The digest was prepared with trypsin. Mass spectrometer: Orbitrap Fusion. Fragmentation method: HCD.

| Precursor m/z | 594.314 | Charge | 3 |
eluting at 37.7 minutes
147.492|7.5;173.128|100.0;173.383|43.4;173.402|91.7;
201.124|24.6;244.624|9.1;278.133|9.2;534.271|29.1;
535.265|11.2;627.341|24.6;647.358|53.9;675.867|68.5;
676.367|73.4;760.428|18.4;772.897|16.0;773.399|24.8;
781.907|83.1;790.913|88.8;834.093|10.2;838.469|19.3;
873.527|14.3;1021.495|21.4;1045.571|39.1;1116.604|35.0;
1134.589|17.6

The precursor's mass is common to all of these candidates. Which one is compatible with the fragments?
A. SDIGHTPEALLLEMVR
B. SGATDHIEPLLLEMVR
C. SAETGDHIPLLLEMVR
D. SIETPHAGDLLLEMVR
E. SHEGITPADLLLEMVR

Candidate D, SIETPHAGDLLLEMVR.

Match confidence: almost certain
Annotation: 534.27: y4, 647.36: y5, 873.53: y7, 1045.57: y9, 1116.60: y10, 627.34: y11^2+, 675.87: y12^2+, 790.91: y14^2+, 201.12: b2, 1021.50: b10, 1134.59: b11, 781.91: y14-18^2+, 173.13: a2, 676.37: y12^2+ isotope